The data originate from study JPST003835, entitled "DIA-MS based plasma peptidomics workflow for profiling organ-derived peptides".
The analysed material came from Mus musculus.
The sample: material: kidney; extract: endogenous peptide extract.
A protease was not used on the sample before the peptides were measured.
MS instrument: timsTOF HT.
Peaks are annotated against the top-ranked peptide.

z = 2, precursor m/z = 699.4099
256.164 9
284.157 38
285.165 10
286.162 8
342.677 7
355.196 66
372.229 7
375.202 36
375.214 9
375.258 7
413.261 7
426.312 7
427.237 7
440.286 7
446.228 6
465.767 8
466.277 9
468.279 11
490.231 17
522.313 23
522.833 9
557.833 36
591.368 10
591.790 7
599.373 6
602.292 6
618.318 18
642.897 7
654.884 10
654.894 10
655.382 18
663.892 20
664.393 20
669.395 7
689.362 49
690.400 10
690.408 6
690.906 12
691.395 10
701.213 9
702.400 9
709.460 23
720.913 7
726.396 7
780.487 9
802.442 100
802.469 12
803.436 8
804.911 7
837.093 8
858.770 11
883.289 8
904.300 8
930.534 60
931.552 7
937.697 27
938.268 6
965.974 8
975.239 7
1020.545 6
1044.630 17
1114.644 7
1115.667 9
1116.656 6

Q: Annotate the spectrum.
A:
256.164: a3
284.157: b3
355.196: b4
375.202: y3
440.286: a5
465.767: y8^2
468.279: b5
490.231: y4
522.313: y9^2
557.833: y10^2
618.318: y5
642.897: y12^2
654.884: b12^2
689.362: y6
690.400: precursor-H2O^2
690.906: precursor-NH3^2
709.460: b7
780.487: b8
802.442: y7
930.534: y8
1114.644: y10

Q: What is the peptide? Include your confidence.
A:
1. (+42.01)-AGIAIKLAKDREA	confident, 99%

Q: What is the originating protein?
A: Calpain-2 catalytic subunit (Capn2, O08529), residues 2 to 14.

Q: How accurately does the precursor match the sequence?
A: The calculated m/z equals 699.4092; accordingly, the error equals +1.0 ppm.

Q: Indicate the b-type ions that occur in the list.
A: b3, b4, b5, b7, b8 and b12.

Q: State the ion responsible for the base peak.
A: At m/z 802.442 the ion is y7, which denotes the last 7 residues (LAKDREA), charge 1+.